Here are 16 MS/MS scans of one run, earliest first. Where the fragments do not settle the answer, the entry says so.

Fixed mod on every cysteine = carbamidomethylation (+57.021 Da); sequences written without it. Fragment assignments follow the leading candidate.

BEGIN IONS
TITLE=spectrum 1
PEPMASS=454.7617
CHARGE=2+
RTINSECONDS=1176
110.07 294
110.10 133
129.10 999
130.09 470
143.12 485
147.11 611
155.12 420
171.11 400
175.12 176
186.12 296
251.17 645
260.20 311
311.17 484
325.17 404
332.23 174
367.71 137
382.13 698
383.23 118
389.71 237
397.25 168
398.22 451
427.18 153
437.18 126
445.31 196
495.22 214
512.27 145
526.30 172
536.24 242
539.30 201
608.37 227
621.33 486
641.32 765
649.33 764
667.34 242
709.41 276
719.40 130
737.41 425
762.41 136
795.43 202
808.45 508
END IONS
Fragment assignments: none made
Match: not identified

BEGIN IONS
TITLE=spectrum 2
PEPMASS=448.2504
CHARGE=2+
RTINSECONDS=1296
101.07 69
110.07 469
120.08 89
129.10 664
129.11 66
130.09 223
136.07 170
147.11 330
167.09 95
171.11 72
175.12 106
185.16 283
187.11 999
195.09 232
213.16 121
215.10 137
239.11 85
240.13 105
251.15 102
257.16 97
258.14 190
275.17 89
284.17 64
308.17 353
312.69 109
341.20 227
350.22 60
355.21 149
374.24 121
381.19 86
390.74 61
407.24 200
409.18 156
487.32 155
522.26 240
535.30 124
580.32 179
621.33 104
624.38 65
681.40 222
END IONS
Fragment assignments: {"a2": 187.11, "y1-18": 129.10, "imm H": 110.07, "internal GHL": 308.17, "y1": 147.11, "internal LV-28": 185.16, "b5": 522.26, "internal GH": 195.09, "y6^2": 341.20, "y1-17": 130.09, "y6": 681.40, "internal VGHL": 407.24, "y2-17": 258.14, "b4": 409.18, "y4": 487.32, "b2": 215.10, "y3": 374.24, "internal LV": 213.16, "y5^2": 312.69, "b6": 621.33, "internal HL": 251.15, "y2-18": 257.16, "internal GH-28": 167.09, "y2": 275.17, "a4": 381.19, "imm Q": 101.07, "y5": 624.38, "y7^2": 390.74, "internal HLV": 350.22}
Match: DVGHLVQK
Assignment confidence: 99%

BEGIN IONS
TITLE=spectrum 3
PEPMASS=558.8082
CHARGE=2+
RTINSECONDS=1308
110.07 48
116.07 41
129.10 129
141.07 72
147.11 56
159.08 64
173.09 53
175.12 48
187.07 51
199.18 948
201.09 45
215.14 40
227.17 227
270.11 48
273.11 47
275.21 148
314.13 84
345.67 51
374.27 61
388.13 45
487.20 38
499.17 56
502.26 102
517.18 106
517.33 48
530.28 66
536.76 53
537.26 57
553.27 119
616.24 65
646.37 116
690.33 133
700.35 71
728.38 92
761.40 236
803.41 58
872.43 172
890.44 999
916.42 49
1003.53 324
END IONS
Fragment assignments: {"y7": 890.44, "a2": 199.18, "y8": 1003.53, "y6": 761.40, "b2": 227.17, "y7-18": 872.43, "y2": 275.21, "y1-18": 129.10, "y5": 646.37, "internal EDEE(me)": 517.18, "y8^2": 502.26, "y3": 374.27, "y1": 147.11, "y4": 517.33, "internal EE(me)": 273.11, "internal DEE(me)": 388.13, "internal IEDE": 487.20}
Match: IIEDEE(me)VKK
Assignment confidence: 85%
Alternative assignments: IIEDE(me)EVKK [5%]
The doubt is over which residue is modified.

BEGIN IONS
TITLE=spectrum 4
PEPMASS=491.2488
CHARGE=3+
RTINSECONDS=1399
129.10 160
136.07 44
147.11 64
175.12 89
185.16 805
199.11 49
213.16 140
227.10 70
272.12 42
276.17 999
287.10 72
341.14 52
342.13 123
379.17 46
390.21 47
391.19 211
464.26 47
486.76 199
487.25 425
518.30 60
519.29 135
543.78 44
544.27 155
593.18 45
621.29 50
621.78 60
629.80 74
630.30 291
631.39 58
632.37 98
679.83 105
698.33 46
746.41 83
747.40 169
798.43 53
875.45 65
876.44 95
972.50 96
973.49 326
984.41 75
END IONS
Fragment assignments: {"y2": 276.17, "a2": 185.16, "y8^2": 487.25, "y8": 973.49, "y11^2": 630.30, "y3": 391.19, "y6": 747.40, "y9^2": 544.27, "b2": 213.16, "y4": 519.29, "internal PED": 342.13, "y12^2": 679.83, "y5": 632.37, "y7": 876.44, "y1": 175.12, "internal GDN": 287.10, "internal PE": 227.10, "y11-17^2": 621.78, "internal NPE": 341.14, "y11-18^2": 621.29, "internal PE-28": 199.11, "internal PEDIKN(deam)": 698.33, "internal VGD": 272.12}
Match: IVGDNPEDIKN(deam)TR
Assignment confidence: 98%

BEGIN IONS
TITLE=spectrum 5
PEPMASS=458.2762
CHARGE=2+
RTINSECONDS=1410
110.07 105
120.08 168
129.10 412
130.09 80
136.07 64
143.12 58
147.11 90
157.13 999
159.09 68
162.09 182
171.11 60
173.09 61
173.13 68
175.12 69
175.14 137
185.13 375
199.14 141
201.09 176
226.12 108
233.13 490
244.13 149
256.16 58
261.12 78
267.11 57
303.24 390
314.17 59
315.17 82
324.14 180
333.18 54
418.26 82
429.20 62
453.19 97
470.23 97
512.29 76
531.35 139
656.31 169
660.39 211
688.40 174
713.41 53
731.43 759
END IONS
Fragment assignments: {"a2": 157.13, "y6": 731.43, "y1-18": 129.10, "y2": 303.24, "b2": 185.13, "y5": 660.39, "internal AE": 201.09, "y4": 531.35, "y1": 147.11, "y3": 418.26, "y1-17": 130.09, "internal AELD": 429.20, "internal AE-28": 173.09, "internal LAE": 314.17, "b3": 256.16}
Match: ALAELDK(me2)K
Assignment confidence: 85%

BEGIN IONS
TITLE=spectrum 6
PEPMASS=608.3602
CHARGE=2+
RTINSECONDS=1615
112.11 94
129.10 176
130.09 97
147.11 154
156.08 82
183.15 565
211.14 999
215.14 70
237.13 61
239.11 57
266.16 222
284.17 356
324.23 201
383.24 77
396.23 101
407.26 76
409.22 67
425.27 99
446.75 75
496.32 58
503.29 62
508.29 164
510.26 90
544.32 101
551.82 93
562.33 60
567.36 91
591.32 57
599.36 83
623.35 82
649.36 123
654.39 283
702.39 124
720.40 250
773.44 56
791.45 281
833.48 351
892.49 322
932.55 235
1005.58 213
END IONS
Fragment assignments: {"b2": 211.14, "a2": 183.15, "y2": 284.17, "b8": 833.48, "y8": 892.49, "y6": 654.39, "y7": 791.45, "b7": 720.40, "b9": 932.55, "y2-18": 266.16, "y9": 1005.58, "b3": 324.23, "y1-18": 129.10, "y1": 147.11, "b7-18": 702.39, "b6": 649.36, "y7^2": 396.23, "b5-18": 544.32, "b4": 425.27, "y1-17": 130.09, "a1": 112.11, "y5": 567.36, "p-18^2": 599.36, "y3": 383.24, "b4-18": 407.26, "y8^2": 446.75, "internal LT": 215.14, "internal HSAL": 409.22, "y9^2": 503.29, "internal VH": 237.13, "b5": 562.33, "y4": 496.32, "internal TH": 239.11, "y7-18": 773.44}
Match: (+26)-LALTHSALVHK
Assignment confidence: 90%

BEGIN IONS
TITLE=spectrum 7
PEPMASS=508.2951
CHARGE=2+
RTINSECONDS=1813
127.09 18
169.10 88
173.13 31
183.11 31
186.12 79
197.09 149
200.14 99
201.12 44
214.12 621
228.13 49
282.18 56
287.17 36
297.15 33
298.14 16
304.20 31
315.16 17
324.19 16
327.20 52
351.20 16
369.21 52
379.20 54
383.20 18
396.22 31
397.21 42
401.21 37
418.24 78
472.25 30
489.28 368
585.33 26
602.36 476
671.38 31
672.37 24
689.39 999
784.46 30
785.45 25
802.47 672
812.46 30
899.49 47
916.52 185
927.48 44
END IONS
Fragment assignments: {"y6": 689.39, "y7": 802.47, "b2": 214.12, "y5": 602.36, "y4": 489.28, "y8": 916.52, "b2-17": 197.09, "internal NL-28": 200.14, "a2": 186.12, "y3": 418.24, "b3": 327.20, "internal NL": 228.13, "y8-17": 899.49, "internal LS": 201.12, "b4-17": 397.21, "y3-17": 401.21, "y2-17": 287.17, "internal NLS-18": 297.15, "y2": 304.20, "internal LS-28": 173.13, "internal LS-18": 183.11, "y6-18": 671.38, "b4-18": 396.22, "y7-18": 784.46, "y4-17": 472.25, "y5-17": 585.33, "y7-17": 785.45, "y6-17": 672.37, "internal NLS": 315.16}
Match: VNLSLANTR(me2)
Assignment confidence: 90%

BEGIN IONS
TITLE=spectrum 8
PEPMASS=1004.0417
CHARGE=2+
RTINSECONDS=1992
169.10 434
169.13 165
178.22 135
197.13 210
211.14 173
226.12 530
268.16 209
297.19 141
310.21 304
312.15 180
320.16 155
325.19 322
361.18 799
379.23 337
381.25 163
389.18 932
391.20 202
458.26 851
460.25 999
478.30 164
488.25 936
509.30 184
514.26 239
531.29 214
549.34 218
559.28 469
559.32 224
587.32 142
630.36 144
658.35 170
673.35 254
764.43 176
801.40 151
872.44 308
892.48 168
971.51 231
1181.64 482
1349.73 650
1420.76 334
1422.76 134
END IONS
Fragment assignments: {"a5": 460.25, "b5": 488.25, "internal PAGY": 389.18, "y4": 458.26, "y13": 1349.73, "internal QP": 226.12, "y11": 1181.64, "internal PAGYVA": 559.28, "internal PA": 169.10, "internal PAPI": 379.23, "y14": 1420.76, "b4": 325.19, "y8": 872.44, "internal PIV": 310.21, "y6": 673.35, "y9": 971.51, "a6": 559.32, "internal PAPIVA": 549.34, "b2": 197.13, "b3": 268.16, "internal AGYV": 391.20, "internal PIVAQ": 509.30, "internal PAE(me)": 312.15, "internal PI": 211.14, "b7": 658.35, "a2": 169.13, "internal PAPIV": 478.30, "internal APIV": 381.25, "internal GYV": 320.16, "y7": 801.40, "a7": 630.36, "b6": 587.32, "a4": 297.19}
Match: VPAGYVAPAPIVAQSQPAE(me)K
Assignment confidence: 85%

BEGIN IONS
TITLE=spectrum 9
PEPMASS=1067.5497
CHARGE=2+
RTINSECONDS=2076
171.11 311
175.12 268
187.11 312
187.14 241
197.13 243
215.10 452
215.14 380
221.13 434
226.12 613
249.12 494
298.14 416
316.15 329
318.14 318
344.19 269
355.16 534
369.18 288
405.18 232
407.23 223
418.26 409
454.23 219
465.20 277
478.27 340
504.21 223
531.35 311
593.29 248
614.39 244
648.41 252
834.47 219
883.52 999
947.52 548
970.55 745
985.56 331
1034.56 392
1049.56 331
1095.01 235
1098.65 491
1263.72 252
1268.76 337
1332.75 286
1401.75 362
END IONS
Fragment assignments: {"y10-64": 1098.65, "b2": 215.10, "b3-18": 298.14, "y4": 478.27, "y9-64": 985.56, "y9": 1049.56, "b3": 316.15, "a2": 187.11, "b4-18": 369.18, "y12": 1332.75, "internal SQK": 344.19, "y5": 593.29, "y3": 407.23, "y7": 834.47}
Match: AE(me)TATDAQGLLSQKLDAM(ox)LK
Assignment confidence: 40%

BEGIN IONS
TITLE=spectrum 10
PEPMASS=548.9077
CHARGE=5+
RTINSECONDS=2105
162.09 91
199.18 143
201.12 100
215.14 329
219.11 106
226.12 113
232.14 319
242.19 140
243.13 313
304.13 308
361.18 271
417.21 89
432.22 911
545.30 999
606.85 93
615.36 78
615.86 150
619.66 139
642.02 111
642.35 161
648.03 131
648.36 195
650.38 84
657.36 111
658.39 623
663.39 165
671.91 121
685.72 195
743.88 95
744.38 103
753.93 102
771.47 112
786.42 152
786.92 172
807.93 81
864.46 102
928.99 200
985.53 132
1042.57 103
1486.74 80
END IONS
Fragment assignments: {"y5": 545.30, "y4": 432.22, "y6": 658.39, "a2": 215.14, "y2": 232.14, "b2": 243.13, "y3": 361.18, "b16^2": 928.99, "internal IK": 242.19, "b16^3": 619.66, "b17^2": 985.53, "internal PQ": 226.12, "y7": 771.47, "b17^3": 657.36}
Match: IEIKPQVDKYNIN(deam)GKDIIILAEGR
Assignment confidence: 55%
Alternative assignments: IEIKPQVDKYN(deam)INGKDIIILAEGR [15%]
The doubt is over which residue is modified.

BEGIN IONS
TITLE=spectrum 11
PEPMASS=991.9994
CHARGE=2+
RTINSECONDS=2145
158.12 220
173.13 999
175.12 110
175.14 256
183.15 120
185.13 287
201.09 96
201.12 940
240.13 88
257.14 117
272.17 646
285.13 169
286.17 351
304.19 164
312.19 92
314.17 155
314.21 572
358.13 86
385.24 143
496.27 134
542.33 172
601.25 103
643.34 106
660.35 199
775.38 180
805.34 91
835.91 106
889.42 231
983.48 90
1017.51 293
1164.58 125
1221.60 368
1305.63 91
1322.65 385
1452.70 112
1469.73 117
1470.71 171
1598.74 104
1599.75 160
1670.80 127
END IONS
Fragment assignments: none made
Match: unidentified

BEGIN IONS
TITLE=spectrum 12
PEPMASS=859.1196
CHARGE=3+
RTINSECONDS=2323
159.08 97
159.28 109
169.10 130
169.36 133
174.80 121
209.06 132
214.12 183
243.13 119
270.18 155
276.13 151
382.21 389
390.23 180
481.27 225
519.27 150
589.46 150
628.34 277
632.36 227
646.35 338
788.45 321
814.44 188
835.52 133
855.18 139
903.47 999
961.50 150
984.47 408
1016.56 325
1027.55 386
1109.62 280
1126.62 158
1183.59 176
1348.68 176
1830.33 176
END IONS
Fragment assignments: {"y9": 903.47, "internal PAVN": 382.21, "b10": 1027.55, "b6": 646.35, "y10": 1016.56, "y8": 788.45, "b6-18": 628.34, "y6": 632.36, "internal PAVNV": 481.27, "b8": 814.44, "internal VN": 214.12, "y4": 390.23, "y14": 1348.68, "b11": 1126.62, "internal GVL": 270.18, "internal GFA": 276.13, "y5": 519.27, "internal PA": 169.10, "internal LE": 243.13, "internal TG": 159.08}
Match: EKGFALPAVNVTGSSTIN(deam)GVLETAAK
Assignment confidence: 90%

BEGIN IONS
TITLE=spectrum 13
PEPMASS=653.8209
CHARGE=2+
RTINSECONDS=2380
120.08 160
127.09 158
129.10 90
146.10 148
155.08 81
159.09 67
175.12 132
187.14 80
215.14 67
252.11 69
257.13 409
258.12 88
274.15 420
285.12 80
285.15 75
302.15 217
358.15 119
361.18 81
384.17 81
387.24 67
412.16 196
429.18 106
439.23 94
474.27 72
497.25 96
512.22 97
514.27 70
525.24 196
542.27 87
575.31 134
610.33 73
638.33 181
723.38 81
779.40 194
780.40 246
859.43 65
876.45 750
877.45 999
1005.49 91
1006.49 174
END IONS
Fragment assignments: {"y8": 876.45, "a2": 274.15, "b2": 302.15, "y7": 779.40, "imm F": 120.08, "a1": 127.09, "y5": 575.31, "y1": 175.12, "y9": 1005.49, "y3": 361.18, "b1": 155.08, "b2-17": 285.12, "y4": 474.27, "y8-17": 859.43}
Match: (+26)-QFEPGFTLGER
Assignment confidence: 90%

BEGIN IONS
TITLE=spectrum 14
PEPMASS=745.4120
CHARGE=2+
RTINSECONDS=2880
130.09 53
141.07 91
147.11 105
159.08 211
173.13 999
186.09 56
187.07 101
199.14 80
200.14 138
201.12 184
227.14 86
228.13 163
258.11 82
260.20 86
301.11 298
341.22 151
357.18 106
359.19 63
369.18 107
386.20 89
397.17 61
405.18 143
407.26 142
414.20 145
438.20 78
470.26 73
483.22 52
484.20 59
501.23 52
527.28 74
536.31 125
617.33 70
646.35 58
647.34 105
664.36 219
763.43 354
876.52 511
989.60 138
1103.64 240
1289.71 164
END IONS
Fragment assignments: {"a2": 173.13, "y7": 876.52, "y6": 763.43, "internal N(deam)AN": 301.11, "y9": 1103.64, "y5": 664.36, "internal N(deam)A-28": 159.08, "b2": 201.12, "y11": 1289.71, "internal NI": 228.13, "internal NIL": 341.22, "internal LN(deam)AN": 414.20, "internal QEF": 405.18, "y3": 407.26, "internal NI-28": 200.14, "y8": 989.60, "y4": 536.31, "b4-18": 369.18, "internal VQE": 357.18, "y5-17": 647.34, "y1": 147.11, "internal N(deam)A": 187.07, "y2": 260.20, "internal QE": 258.11, "internal LVQE": 470.26, "b5-17": 484.20, "y5-18": 646.35, "internal AN": 186.09, "y1-17": 130.09, "b5": 501.23, "b5-18": 483.22}
Match: SLN(deam)ANILVQEFIK
Assignment confidence: 90%
Alternative assignments: SLNAN(deam)ILVQEFIK [5%]
The doubt is over which residue is modified.

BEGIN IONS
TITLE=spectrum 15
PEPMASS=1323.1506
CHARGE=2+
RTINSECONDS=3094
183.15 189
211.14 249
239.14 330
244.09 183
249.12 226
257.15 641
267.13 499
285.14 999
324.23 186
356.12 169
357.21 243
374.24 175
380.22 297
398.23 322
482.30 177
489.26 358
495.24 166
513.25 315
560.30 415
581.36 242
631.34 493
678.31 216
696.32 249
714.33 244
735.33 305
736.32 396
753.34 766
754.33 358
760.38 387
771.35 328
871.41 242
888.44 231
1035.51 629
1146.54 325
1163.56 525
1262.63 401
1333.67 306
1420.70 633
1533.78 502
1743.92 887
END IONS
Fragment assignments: {"b2": 285.14, "y16": 1743.92, "b7-18": 753.34, "a2": 257.15, "y13": 1420.70, "y9": 1035.51, "y10": 1163.56, "y14": 1533.78, "b2-18": 267.13, "y6": 631.34, "y5": 560.30, "y11": 1262.63, "y7": 760.38, "y4": 489.26, "b7": 771.35, "y10-17": 1146.54, "b3": 398.23, "b4": 513.25, "y12": 1333.67, "b3-18": 380.22, "internal PI": 211.14, "b6-18": 696.32, "b6": 714.33, "y3-17": 357.21, "y8-17": 871.41, "internal PILSAV": 581.36, "y8": 888.44, "internal PI-28": 183.15, "internal PIL": 324.23, "internal DQ": 244.09, "internal PILSA": 482.30, "y3": 374.24, "b4-18": 495.24}
Match: (ac)-ELIDNSGMPILSAVQFQEAADQVK
Assignment confidence: 65%

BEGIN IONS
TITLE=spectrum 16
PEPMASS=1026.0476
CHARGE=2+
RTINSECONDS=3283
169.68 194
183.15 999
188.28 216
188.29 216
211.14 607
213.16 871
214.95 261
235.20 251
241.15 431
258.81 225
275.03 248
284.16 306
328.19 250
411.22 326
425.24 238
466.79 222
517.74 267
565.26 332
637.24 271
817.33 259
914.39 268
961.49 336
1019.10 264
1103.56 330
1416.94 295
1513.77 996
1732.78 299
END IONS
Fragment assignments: {"y14": 1513.77, "a2": 213.16, "b2": 241.15, "y8": 961.49, "y10": 1103.56, "internal PLAE": 411.22, "b3": 328.19, "b4": 425.24}
Match: (+26)-TLSPIPLAEAASWDLEAIK
Assignment confidence: 35%

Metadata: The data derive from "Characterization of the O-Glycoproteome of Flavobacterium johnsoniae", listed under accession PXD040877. The sample under study is from Flavobacterium johnsoniae UW101. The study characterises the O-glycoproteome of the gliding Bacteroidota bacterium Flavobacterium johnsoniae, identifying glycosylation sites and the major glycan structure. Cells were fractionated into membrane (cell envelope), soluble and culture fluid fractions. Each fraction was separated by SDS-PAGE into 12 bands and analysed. Sample conditions: strain: UW101; material: soluble fraction; extract: SDS-PAGE gel bands, trypsin digest. Proteins were cut into peptides with trypsin. Spectra were acquired on Orbitrap Fusion Lumos.